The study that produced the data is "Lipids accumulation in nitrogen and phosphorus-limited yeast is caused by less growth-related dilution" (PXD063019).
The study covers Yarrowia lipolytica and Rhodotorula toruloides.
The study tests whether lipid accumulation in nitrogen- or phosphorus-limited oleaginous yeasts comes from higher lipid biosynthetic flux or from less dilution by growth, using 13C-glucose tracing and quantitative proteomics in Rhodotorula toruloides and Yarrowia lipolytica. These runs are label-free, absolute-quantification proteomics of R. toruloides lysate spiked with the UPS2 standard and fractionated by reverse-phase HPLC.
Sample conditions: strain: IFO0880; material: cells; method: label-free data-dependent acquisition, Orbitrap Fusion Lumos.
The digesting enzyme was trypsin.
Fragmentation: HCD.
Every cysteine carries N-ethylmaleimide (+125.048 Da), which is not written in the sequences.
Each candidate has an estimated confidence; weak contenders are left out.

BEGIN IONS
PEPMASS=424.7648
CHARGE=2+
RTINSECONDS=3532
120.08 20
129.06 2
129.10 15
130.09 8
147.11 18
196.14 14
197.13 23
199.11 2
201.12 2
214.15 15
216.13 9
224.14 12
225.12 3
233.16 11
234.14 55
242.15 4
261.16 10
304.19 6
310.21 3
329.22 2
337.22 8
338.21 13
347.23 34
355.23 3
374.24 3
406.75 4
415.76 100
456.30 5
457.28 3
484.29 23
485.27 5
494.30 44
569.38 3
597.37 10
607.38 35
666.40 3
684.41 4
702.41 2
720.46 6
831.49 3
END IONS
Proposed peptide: QLLFISK
Posterior probability: 0.99
Modified residues: none; Chemical formula: C41H69N9O10; Monoisotopic mass: 847.5167 Da; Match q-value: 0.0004
Identified fragments: 415.76: precursor-H2O 2+ | 234.14: y2 | 494.30: y4 | 607.38: y5 | 347.23: y3 | 484.29: b4-H2O | 120.08: imm. F | 147.11: y1 | 129.10: y1-H2O | 214.15: a2 | 338.21: b3-NH3 | 224.14: b2-H2O | 233.16: int(LF-CO) | 261.16: int(LF) | 597.37: b5-H2O | 216.13: y2-H2O | 337.22: b3-H2O | 130.09: y1-NH3 | 304.19: y5 2+ | 720.46: y6 | 485.27: b4-NH3 | 684.41: b6-H2O | 242.15: b2 | 225.12: b2-NH3 | 374.24: int(LLF) | 355.23: b3 | 329.22: y3-H2O | 702.41: b6 | 201.12: int(IS)